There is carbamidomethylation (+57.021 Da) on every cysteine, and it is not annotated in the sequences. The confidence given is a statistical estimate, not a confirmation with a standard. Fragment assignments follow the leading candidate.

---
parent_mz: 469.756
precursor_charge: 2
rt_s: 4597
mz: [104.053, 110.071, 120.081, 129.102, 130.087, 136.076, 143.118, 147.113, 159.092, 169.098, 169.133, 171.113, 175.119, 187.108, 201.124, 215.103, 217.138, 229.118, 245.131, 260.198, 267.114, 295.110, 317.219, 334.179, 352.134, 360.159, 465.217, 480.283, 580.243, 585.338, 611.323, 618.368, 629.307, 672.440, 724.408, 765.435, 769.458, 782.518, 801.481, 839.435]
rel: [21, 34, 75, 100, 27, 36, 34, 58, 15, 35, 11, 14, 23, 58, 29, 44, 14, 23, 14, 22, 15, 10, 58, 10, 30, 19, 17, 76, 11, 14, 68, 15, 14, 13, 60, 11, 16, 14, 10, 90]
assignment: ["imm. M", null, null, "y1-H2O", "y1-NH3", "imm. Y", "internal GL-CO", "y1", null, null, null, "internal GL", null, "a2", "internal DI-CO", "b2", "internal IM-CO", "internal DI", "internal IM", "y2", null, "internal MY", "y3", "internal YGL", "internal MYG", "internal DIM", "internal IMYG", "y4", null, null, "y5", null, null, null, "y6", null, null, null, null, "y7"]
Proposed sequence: VDIMYGLK
Probability correct: 99%
PTMs: none
Chemical formula: C43H71N9O12S
Backbone bonds with an ion: 7 of 7
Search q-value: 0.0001
Organism: Bombyx mori
Precursor neutral mass: 937.497 Da

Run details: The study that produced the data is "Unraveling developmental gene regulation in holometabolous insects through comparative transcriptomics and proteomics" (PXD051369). organism=Bombyx mori. Experimental condition: material: whole animal; time: pupa, day 3 post-pupation; stage: pupa. The protein sample was treated with trypsin for digestion. Instrument used: Orbitrap Exploris 480. Fragmentation used: HCD.